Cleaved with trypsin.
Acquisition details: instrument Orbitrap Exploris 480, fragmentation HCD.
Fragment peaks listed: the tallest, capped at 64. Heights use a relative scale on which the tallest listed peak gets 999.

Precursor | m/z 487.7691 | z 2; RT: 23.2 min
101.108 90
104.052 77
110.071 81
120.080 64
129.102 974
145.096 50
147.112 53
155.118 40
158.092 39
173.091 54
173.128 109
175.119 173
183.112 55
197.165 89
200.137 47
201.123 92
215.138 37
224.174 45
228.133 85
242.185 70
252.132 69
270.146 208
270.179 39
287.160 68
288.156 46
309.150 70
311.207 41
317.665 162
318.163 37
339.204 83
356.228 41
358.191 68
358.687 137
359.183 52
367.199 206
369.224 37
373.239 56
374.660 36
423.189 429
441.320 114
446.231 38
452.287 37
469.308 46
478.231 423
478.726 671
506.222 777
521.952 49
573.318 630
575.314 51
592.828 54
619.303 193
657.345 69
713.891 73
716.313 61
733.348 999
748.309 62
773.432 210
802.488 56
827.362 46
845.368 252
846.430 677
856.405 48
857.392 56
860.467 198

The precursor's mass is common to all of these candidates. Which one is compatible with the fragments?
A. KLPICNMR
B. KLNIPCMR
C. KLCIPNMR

B, which is KLNIPCMR.

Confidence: secure
Explained peaks: y6+ = 733.348 | y4+ = 506.222 | y7+ = 846.430 | y5+ = 619.303 | y1+ = 175.119 | a4+ = 441.320 | a1+ = 101.108 | b3-NH3+ = 339.204 | imm(M) = 104.052 | b2+ = 242.185 | y6-NH3+ = 716.313 | b4+ = 469.308 | b2-H2O+ = 224.174 | b3+ = 356.228 | y1-NH3+ = 158.092 | b4-NH3+ = 452.287
Probably mixed in: ISSIPVMAR (2+, m/z 487.28): b2+ = 201.123 | b3+ = 288.156 | y5+ = 573.318 | y7+ = 773.432 | y8+ = 860.467